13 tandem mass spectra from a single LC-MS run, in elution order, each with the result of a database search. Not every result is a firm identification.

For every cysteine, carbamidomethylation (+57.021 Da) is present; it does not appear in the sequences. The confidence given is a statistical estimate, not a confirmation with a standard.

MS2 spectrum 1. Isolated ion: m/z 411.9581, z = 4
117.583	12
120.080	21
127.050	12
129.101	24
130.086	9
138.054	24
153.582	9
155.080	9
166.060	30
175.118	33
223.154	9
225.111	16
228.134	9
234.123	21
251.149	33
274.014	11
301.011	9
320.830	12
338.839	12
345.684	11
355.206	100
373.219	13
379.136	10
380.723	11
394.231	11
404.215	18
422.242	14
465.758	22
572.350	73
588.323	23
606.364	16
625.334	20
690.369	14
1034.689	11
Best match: GNSHFATSTNRVPTR (90%)
Molecular formula: C68H109N25O23
Matched intensity: 35%
From protein: GTPase Obg (obg, A0A0K2GA07)
Measured neutral mass: 1643.803 Da
Annotated peaks:
120.080,immonium F
175.118,y1
228.134,y4-NH3++
355.206,y3-H2O
373.219,y3
379.136,b4-NH3
422.242,y7++
465.758,y8++
625.334,y11++

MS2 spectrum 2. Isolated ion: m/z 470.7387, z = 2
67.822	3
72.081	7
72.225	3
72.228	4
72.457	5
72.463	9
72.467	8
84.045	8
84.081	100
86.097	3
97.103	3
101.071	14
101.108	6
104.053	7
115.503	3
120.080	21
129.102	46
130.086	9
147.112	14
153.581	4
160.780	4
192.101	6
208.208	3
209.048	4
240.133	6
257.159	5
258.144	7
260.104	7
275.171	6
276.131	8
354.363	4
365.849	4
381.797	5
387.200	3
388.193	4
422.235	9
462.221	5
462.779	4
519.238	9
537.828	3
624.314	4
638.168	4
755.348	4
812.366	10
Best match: KGMAMFQK (99%)
Molecular formula: C41H69N11O10S2
Matched intensity: 73%
From protein: Iron-sulfur cluster carrier protein (mrp, A0A0K2GD16)
Measured neutral mass: 939.463 Da
Annotated peaks:
84.045,immonium Q-NH3
84.081,immonium K-NH3
101.071,immonium Q
101.108,a1
104.053,immonium M
120.080,immonium F
129.102,y1-H2O
130.086,y1-NH3
147.112,y1
257.159,y2-H2O
258.144,y2-NH3
260.104,GMA internal
275.171,y2
388.193,b4
422.235,y3
462.221,prec-NH3++
519.238,b5
624.314,y5
755.348,y6
812.366,y7

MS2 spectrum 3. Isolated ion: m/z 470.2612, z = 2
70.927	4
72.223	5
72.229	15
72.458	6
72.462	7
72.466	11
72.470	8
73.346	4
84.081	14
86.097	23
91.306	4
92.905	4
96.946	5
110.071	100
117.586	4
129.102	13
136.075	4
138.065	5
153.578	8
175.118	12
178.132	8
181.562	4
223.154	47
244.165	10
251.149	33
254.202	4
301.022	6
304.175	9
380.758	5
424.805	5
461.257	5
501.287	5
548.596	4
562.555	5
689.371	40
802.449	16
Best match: HLAMLAGAR (90%)
Molecular formula: C40H70N14O10S
Matched intensity: 62%
From protein: Putative Helicase (NITMOv2_3343, A0A0K2GFK9)
Measured neutral mass: 938.508 Da
Annotated peaks:
86.097,immonium L/I
110.071,immonium H
175.118,y1
223.154,a2
251.149,b2
304.175,b3-H2O
461.257,prec-H2O++
689.371,y7
802.449,y8

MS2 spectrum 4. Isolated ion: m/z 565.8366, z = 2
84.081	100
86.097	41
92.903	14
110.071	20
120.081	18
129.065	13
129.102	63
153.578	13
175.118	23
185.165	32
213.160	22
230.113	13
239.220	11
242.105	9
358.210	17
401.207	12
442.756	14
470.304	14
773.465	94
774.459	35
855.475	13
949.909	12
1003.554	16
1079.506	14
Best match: KTQPFILGAR (60%)
Measured neutral mass: 1129.659 Da
Annotated peaks:
84.081,immonium K-NH3
86.097,immonium L/I
120.081,immonium F
175.118,y1
358.210,b3
442.756,y8-NH3++
773.465,y7

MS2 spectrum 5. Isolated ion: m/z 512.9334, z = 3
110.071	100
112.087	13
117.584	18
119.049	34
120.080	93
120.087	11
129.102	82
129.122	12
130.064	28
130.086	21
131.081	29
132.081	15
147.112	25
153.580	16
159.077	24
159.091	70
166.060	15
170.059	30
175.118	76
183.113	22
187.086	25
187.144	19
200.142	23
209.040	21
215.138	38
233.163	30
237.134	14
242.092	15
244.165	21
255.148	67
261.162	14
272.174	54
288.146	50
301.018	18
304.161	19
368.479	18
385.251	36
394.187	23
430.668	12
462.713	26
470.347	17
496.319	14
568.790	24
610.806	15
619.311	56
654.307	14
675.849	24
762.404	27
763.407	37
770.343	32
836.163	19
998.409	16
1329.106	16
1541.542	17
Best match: WLTLVHPDDRER (99%)
Molecular formula: C68H105N21O20
Matched intensity: 36%
From protein: histidine kinase (NITMOv2_2688, A0A0K2GDR7)
Measured neutral mass: 1535.778 Da
Annotated peaks:
110.071,immonium H
112.087,immonium R-NH3
159.091,immonium W
175.118,y1
272.174,a2
288.146,y4++
304.161,y2
394.187,y6++
462.713,y7++
568.790,y9++
610.806,y10-NH3++
619.311,y10++
675.849,y11++
770.343,y6-NH3

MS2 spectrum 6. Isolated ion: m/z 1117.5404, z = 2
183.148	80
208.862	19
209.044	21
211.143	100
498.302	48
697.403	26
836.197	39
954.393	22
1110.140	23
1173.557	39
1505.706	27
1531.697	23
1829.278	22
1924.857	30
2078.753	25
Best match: PLVGTSSSGQFSCASAAQHTLK (90%)
Molecular formula: C94H152N28O33S
Matched intensity: 64%
From protein: Uncharacterized protein (NITMOv2_2093, A0A0K2GC31)
Measured neutral mass: 2233.066 Da
Annotated peaks:
183.148,a2
211.143,b2
498.302,y4
697.403,y6
1173.557,y11
1505.706,y14
1924.857,y19

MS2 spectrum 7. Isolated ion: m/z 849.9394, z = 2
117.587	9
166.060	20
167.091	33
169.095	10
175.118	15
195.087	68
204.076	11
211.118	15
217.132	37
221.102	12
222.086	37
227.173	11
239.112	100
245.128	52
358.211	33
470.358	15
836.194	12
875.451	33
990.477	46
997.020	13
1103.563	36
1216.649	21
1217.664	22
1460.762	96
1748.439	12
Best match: THPFLIDTETLQQR (90%)
Molecular formula: C75H119N21O24
Matched intensity: 66%
From protein: Sulfurtransferase (NITMOv2_3597, A0A0K2GGM9)
Measured neutral mass: 1697.864 Da
Annotated peaks:
175.118,y1
211.118,a2
217.132,PF-CO internal
221.102,b2-H2O
227.173,LI internal
239.112,b2
245.128,PF internal
358.211,PFL internal
875.451,y7
990.477,y8
1103.563,y9
1216.649,y10
1460.762,y12

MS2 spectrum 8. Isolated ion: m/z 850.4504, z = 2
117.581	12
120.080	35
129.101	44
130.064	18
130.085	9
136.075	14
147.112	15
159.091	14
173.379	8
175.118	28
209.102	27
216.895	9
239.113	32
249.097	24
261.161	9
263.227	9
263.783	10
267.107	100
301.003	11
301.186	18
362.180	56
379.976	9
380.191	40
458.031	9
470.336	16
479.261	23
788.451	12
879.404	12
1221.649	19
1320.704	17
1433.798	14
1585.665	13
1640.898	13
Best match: HELVASFQALSGEALK (90%)
Molecular formula: C76H122N20O24
Matched intensity: 63%
From protein: Putative DNA recombination protein RmuC (NITMOv2_0415, A0A0K2G795)
Measured neutral mass: 1698.886 Da
Annotated peaks:
120.080,immonium F
129.101,y1-H2O
130.085,y1-NH3
147.112,y1
239.113,a2
249.097,b2-H2O
267.107,b2
362.180,b3-H2O
380.191,b3
479.261,b4
788.451,y8
1221.649,y12
1320.704,y13
1433.798,y14

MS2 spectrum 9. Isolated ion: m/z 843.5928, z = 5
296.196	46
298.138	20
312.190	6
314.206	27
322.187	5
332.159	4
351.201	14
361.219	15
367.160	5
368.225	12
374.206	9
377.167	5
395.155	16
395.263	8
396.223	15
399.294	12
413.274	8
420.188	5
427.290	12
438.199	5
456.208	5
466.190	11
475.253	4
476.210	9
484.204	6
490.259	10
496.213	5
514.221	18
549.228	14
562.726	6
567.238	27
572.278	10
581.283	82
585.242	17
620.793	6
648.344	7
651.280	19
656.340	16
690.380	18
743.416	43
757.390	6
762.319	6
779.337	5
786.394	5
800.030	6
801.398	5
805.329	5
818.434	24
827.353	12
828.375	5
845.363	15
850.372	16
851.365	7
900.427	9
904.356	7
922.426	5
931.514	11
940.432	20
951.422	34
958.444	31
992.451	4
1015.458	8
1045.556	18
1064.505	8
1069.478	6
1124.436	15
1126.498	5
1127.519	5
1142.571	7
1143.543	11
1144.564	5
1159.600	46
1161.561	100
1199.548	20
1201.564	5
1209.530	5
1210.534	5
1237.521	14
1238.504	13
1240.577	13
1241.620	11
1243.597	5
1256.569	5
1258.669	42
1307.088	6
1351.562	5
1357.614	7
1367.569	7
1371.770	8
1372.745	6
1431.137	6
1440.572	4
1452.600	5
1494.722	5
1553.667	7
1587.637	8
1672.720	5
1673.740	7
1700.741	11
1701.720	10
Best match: EGPEATPYLPNAIFTTNPYCRPDDYGIPITAQHHDDK (99%)
Molecular formula: C187H273N49O61S
Matched intensity: 49%
Measured neutral mass: 4212.928 Da
Annotated peaks:
298.138,PEA internal
312.190,PIT internal
374.206,PYL internal
377.167,y3
395.155,b4-H2O
396.223,LPNA internal
456.208,a5
466.190,b5-H2O
475.253,TPYL internal
476.210,y8++
484.204,b5
496.213,y4-H2O
514.221,y4
567.238,b6-H2O
572.278,y10-H2O++
581.283,y10++
585.242,b6
648.344,PITAQH internal
651.280,y5
656.340,PYLPNA internal
762.319,y6-NH3
779.337,y6
800.030,y20+++
827.353,b8-H2O
845.363,b8
850.372,y7
940.432,b9-H2O
951.422,y8
958.444,b9
1064.505,y9
1069.478,y18++
1143.543,y10-H2O
1161.561,y10
1199.548,y20++
1240.577,b12
1256.569,y21++
1307.088,y22++
1357.614,y23++
1431.137,y24++
1494.722,y13

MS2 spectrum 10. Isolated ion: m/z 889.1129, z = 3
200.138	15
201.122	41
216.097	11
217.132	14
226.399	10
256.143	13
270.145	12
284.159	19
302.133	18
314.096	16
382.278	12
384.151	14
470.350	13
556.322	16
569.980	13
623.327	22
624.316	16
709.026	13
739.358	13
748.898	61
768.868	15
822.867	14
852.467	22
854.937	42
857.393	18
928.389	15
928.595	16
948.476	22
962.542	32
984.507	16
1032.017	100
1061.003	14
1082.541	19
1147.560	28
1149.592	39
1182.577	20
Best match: SLTAETPAWPDFHPDRDLVALASR (90%)
Molecular formula: C119H181N33O37
Matched intensity: 42%
From protein: GTPase HflX (hflX, A0A0K2GCC3)
Measured neutral mass: 2664.317 Da
Annotated peaks:
201.122,b2
270.145,TPA internal
284.159,b3-H2O
302.133,TAE internal
748.898,y13++
854.937,y15++
1032.017,y18++
1082.541,y19++
1182.577,y21++

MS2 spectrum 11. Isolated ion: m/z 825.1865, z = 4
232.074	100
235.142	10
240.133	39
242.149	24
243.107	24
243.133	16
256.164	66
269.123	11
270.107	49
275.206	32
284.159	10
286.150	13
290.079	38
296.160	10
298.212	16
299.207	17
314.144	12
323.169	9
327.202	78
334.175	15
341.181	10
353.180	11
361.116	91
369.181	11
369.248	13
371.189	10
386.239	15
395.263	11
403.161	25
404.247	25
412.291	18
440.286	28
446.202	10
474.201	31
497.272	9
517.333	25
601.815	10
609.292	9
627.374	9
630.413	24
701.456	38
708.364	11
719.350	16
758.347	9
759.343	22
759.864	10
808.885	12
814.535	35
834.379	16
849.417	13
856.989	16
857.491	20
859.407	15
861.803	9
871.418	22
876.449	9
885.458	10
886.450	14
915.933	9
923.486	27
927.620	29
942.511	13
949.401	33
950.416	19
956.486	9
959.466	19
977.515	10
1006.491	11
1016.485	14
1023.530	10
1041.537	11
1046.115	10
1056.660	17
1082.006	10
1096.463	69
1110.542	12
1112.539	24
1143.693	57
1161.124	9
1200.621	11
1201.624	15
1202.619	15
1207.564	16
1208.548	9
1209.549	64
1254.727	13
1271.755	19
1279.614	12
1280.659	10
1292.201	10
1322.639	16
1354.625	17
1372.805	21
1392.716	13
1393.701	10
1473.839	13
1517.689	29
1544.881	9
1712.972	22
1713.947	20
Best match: ACELAGIYVDDHKLPAATTQSELLALIEKK (99%)
Molecular formula: C146H241N37O47S
Matched intensity: 43%
From protein: Bifunctional protein FolD (folD, A0A0K2G8C4)
Measured neutral mass: 3296.717 Da
Annotated peaks:
232.074,b2
240.133,PAA internal
242.149,LAG internal
275.206,y2
298.212,LLA internal
334.175,GIY internal
341.181,PAAT internal
361.116,b3
371.189,ELAG internal
386.239,y3-H2O
403.161,CEL internal
404.247,y3
446.202,a4
474.201,b4
517.333,y4
627.374,y11-H2O++
630.413,y5
701.456,y6
814.535,y7
856.989,y16++
857.491,y16++ M+1
861.803,y23+++
927.620,y8
959.466,b9-H2O
1046.115,y19++
1056.660,y9
1112.539,b21-H2O++
1143.693,y10
1161.124,y21++
1254.727,y11-NH3
1271.755,y11
1292.201,y23++
1372.805,y12
1473.839,y13
1544.881,y14
1712.972,y16
Probably mixed in: AGGGAMNSLTVYFDDKTNMDQLK [z=3] - b4 243.107, b5 314.144, b9 759.343, y10 1207.564, y11 1354.625, y12 1517.689

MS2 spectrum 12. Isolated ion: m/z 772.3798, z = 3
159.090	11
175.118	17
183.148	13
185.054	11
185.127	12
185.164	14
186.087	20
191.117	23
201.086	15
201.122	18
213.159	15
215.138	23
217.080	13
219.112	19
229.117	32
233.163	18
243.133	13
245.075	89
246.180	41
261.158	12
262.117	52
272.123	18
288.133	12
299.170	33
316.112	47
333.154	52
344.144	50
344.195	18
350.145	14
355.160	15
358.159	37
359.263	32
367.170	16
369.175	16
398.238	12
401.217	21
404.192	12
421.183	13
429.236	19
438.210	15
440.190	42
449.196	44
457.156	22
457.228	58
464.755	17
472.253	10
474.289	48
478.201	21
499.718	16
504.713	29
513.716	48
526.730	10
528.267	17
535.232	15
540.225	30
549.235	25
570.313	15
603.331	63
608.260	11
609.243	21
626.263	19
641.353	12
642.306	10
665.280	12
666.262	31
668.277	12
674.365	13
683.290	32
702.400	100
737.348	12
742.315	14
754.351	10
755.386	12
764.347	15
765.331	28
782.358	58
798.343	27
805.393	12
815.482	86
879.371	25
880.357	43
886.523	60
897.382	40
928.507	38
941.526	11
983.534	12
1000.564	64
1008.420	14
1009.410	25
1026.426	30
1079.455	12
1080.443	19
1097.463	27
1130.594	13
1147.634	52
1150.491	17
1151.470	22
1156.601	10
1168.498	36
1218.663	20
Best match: QTHAGMGVDEAAFNALVEDLVK (99%)
Molecular formula: C100H159N27O34S
Matched intensity: 79%
From protein: Group 1 truncated hemoglobin (NITMOv2_1993, A0A0K2GBU2)
Measured neutral mass: 2314.118 Da
Annotated peaks:
185.127,AL internal
185.164,LV-CO internal
186.087,NA internal
191.117,AF-CO internal
201.086,EA internal
201.122,VE-CO internal
213.159,LV internal
217.080,DE-CO internal
219.112,AF internal
229.117,VE internal
245.075,DE internal
246.180,y2
262.117,FN internal
272.123,GVD internal
299.170,NAL internal
316.112,DEA internal
333.154,AFN internal
344.144,VDE internal
350.145,b3-NH3
358.159,EDL internal
359.263,y3
367.170,b3
398.238,NALV internal
404.192,AAFN internal
421.183,b4-NH3
438.210,b4
440.190,b9-H2O++
449.196,b9++
457.228,LVED internal
474.289,y4
478.201,b5-NH3
504.713,b10-H2O++
513.716,b10++
540.225,b11-H2O++
549.235,b11++
603.331,y5
608.260,b6-H2O
609.243,b6-NH3
626.263,b6
665.280,b7-H2O
666.262,b7-NH3
683.290,b7
702.400,y6
742.315,b15-NH3++
764.347,b8-H2O
765.331,b8-NH3
782.358,b8
815.482,y7
879.371,b9-H2O
880.357,b9-NH3
886.523,y8
897.382,b9
983.534,y9-NH3
1000.564,y9
1008.420,b10-H2O
1026.426,b10
1079.455,b11-H2O
1080.443,b11-NH3
1097.463,b11
1130.594,y10-NH3
1147.634,y10
1150.491,b12-H2O
1151.470,b12-NH3
1168.498,b12
1218.663,y11

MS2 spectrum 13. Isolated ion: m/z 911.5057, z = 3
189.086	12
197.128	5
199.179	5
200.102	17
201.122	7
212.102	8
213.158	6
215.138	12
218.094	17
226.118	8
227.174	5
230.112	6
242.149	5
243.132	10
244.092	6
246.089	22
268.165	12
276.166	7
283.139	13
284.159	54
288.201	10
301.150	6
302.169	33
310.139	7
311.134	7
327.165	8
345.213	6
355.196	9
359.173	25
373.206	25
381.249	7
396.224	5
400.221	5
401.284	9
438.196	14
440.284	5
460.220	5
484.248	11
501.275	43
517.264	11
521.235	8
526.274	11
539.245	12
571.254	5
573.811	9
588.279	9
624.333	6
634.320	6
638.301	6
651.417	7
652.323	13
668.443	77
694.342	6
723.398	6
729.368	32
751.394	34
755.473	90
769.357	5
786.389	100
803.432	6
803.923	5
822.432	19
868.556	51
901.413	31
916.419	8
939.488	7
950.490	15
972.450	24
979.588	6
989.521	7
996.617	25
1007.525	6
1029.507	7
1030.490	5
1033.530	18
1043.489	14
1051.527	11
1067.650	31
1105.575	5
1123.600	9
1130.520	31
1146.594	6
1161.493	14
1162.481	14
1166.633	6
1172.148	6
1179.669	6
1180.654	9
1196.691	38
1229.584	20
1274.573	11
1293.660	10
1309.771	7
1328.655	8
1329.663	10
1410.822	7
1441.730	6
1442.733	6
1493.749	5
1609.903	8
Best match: TSLAPPDQTLVAQTIEAQLSPGLILR (98%)
Molecular formula: C121H206N32O39
Matched intensity: 42%
From protein: Putative Phosphotransferase (NITMOv2_3741, A0A0K2GHM3)
Measured neutral mass: 2731.495 Da
Annotated peaks:
189.086,b2
268.165,PGL internal
283.139,AQT-H2O internal
284.159,b3-H2O
288.201,y2
301.150,AQT internal
302.169,b3
310.139,PPD internal
345.213,a4
355.196,b4-H2O
373.206,b4
381.249,PGLI internal
401.284,y3
438.196,PPDQ internal
539.245,PPDQT internal
651.417,y6-NH3
652.323,PPDQTL internal
668.443,y6
755.473,y7
868.556,y8
979.588,y9-NH3
996.617,y9
1067.650,y10
1105.575,b11-H2O
1123.600,b11
1172.148,y22-NH3++
1179.669,y11-NH3
1180.654,y22++
1196.691,y11
1309.771,y12
1410.822,y13

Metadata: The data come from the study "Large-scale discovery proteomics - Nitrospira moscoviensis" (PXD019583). Source species: Nitrospira moscoviensis. Sample conditions: run type: fraction series; strain: M-1; genome: NZ_CP011801.1; material: cells; medium: NOB mineral salts medium with nitrite; setting: membrane bioreactor, steady state; extract: soluble protein fraction, high pH reversed-phase fractionated; fraction: high pH fraction 6. Protein digestion was performed with trypsin. The instrument used was Q Exactive.